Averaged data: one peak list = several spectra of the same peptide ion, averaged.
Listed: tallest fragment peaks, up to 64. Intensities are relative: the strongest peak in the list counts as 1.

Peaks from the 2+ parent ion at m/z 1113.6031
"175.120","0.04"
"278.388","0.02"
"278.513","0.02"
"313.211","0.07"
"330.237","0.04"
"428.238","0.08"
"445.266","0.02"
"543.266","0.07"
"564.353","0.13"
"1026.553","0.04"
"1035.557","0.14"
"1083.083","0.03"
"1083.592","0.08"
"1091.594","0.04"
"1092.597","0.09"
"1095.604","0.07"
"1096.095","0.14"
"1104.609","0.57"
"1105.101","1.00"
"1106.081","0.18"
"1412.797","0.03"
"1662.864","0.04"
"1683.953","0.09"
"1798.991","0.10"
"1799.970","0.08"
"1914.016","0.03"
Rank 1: RRDDTAVPLLAPNQDIYLR (90%)
Calculated monoisotopic mass: 2225.1917 Da; Matched intensity: 77%; Source protein: Protein HemX (hemX, P09127); Stretches of unproven order: T5-V7, P8-D15, I16-L18
Fragment matches:
"175.120","0.04" y(1)
"278.388","0.02" ?
"278.513","0.02" ?
"313.211","0.07" b(2)
"330.237","0.04" ?
"428.238","0.08" b(3)
"445.266","0.02" ?
"543.266","0.07" b(4)
"564.353","0.13" y(4)
"1026.553","0.04" b(18)++
"1035.557","0.14" y(18)++
"1083.083","0.03" ?
"1083.592","0.08" ?
"1091.594","0.04" ?
"1092.597","0.09" ?
"1095.604","0.07" ?
"1096.095","0.14" ?
"1104.609","0.57" prec-H2O++
"1105.101","1.00" prec-NH3++
"1106.081","0.18" ?
"1412.797","0.03" y(12)
"1662.864","0.04" b(15)
"1683.953","0.09" y(15)
"1798.991","0.10" y(16)
"1799.970","0.08" y(16) 13C
"1914.016","0.03" y(17)

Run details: Sample from Escherichia coli. MS/MS fragmentation: HCD.